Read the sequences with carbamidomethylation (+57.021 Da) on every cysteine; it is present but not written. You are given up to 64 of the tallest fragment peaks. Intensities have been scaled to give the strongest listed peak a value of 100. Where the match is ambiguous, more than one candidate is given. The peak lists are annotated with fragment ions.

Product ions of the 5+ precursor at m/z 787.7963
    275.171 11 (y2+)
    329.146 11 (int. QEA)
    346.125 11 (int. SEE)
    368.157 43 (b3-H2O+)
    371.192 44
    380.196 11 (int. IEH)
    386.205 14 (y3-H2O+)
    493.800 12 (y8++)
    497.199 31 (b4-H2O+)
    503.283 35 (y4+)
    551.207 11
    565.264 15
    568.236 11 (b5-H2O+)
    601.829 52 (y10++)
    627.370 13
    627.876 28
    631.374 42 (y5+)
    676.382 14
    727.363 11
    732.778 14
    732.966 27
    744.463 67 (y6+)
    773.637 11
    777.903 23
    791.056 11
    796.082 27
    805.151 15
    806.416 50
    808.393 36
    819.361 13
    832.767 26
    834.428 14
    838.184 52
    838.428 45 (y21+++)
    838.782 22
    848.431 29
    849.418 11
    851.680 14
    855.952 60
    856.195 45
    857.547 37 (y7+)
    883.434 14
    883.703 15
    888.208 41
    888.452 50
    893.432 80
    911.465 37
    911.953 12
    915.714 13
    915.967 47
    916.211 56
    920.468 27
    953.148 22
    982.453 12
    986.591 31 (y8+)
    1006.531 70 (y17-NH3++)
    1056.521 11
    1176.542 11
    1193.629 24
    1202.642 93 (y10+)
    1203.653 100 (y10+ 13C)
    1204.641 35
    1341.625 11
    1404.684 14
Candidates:
1) EQQEAIEHIDEVQNEIDRLNEQASEEILKVEQK with an M+1 precursor - strong, 85%
Mods: none
Share of listed intensity explained: 38%
Bonds covered: 8 of 32
Protein: Protein SET (SET, Q01105)
Location: 40-72
Stretches of unproven order: E1-V12, Q13-A23, S24-E25, V30-E31, Q32-K33

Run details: Taxon: Homo sapiens. Cleavage enzyme: trypsin. Fragmentation technique: HCD.